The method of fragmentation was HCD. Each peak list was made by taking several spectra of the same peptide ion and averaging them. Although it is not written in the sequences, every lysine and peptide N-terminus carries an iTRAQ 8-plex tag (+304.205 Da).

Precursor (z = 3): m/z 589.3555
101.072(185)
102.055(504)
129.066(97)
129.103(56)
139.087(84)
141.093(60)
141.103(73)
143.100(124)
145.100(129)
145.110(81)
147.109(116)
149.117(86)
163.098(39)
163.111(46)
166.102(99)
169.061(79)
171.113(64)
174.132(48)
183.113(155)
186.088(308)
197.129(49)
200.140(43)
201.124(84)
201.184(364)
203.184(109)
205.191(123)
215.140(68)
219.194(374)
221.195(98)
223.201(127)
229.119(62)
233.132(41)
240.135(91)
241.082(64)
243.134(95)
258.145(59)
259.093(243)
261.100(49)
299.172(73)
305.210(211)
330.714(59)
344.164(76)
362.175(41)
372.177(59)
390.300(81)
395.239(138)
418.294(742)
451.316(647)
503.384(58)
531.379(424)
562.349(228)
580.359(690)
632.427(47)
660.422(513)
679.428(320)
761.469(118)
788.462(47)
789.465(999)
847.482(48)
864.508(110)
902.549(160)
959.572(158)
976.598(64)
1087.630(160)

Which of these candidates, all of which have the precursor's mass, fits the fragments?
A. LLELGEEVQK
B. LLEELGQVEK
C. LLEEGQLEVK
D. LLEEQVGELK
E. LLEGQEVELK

B
Series b and y, matched ions: 5 for A, 11 for B, 7 for C, 5 for D and 4 for E.

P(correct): 0.99
Peaks accounted for: immonium Q (101.07), immonium E (102.06), internal LG (171.11), internal GQ (186.09), internal VE-CO (201.12), internal LE-CO (215.14), internal VE (229.12), internal EE-H2O (241.08), internal LE (243.13), internal EE (259.09), internal LGQ (299.17), tag ion (305.21), internal LEE (372.18), a1+ (390.30), y4-H2O++ (395.24), b1+ (418.29), y1+ (451.32), a2+ (503.38), b2+ (531.38), y2-H2O+ (562.35), y2+ (580.36), a3+ (632.43), b3+ (660.42), y3+ (679.43), a4+ (761.47), b4+ (789.47), y5-NH3+ (847.48), y5+ (864.51), b5+ (902.55), b6+ (959.57), b7+ (1087.63)